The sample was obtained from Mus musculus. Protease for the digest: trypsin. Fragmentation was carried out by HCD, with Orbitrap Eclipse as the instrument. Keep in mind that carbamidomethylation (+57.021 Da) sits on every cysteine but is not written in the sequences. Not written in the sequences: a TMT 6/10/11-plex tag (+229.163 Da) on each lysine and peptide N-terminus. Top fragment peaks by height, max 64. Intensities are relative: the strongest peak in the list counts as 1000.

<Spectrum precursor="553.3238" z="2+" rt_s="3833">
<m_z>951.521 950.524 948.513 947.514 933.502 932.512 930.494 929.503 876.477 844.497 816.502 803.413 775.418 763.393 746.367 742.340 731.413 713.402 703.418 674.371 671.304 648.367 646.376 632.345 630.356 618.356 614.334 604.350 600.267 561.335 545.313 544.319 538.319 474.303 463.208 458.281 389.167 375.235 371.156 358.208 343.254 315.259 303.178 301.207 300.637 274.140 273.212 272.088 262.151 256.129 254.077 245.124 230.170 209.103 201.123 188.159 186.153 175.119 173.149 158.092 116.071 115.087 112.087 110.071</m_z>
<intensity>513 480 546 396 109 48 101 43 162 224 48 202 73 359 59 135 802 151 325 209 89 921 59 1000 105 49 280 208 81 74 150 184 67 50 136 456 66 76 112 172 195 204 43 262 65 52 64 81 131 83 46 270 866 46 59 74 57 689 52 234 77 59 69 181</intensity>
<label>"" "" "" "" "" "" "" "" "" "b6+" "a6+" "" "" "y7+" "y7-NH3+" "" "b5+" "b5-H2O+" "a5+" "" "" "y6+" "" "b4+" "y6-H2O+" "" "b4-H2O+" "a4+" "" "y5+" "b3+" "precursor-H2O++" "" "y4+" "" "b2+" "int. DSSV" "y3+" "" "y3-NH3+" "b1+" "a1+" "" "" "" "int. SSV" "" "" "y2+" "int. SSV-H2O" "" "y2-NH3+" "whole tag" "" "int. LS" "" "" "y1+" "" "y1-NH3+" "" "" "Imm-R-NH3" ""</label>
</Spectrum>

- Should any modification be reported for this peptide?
  The answer is no.

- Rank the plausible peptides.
  IDSSVLSR
Conf.: 0.99
Competing matches: n/a
Further peaks fit a co-eluting peptide: APFEEIAAHCGAR, charge 3, m/z 553.28; its peaks: y3+ 303.178, y4+ 463.208, y5+ 600.267, y6+ 671.304, b4+ 674.371, y7+ 742.340, b5+ 803.413